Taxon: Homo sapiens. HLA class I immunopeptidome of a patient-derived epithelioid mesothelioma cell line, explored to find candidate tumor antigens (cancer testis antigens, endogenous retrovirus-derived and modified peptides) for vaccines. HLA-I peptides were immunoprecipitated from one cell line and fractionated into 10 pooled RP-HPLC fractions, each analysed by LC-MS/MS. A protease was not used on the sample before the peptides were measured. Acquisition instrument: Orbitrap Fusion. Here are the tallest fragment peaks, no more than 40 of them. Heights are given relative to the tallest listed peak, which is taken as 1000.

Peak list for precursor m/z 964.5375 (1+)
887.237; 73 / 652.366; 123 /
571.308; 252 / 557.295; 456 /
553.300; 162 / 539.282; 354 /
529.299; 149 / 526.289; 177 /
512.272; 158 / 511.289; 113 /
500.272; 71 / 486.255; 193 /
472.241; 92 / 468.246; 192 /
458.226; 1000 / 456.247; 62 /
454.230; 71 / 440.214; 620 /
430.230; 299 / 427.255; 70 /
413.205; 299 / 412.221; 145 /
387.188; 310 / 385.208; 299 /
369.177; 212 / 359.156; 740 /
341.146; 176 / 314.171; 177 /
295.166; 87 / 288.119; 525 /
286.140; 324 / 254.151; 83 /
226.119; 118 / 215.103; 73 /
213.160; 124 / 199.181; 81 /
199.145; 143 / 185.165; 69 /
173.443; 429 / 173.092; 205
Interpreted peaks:
295.166,y2 +LY
173.092,b2 +AT
359.156,b4 +AD
458.226,b5 +V
557.295,b6 +V
341.146,b4-H2O
440.214,b5-H2O
539.282,b6-H2O
652.366,b7-H2O
430.230,a5
529.299,a6
185.165,internal VI-CO
199.145,internal VV
213.160,internal VI
215.103,internal DV
286.140,internal ADV
288.119,internal TAD
314.171,internal DVV
385.208,internal ADVV
387.188,internal TADV
427.255,internal DVVI
Possible peptides: {"ATADVVILY": "99%"}
Mods: none
Theoretical neutral mass: 963.5277 Da
Share of listed intensity explained: 68%
Backbone bonds with an ion: 5 of 8
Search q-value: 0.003
From protein: SWI/SNF-related matrix-associated actin-dependent regulator of chromatin subfamily A member 5 (SMARCA5, O60264)
Position in protein: 569-577
Protein's organism: Homo sapiens
Precursor neutral mass: 963.530 Da
Order not shown by the fragments: A1-T2, A3-D4, L8-Y9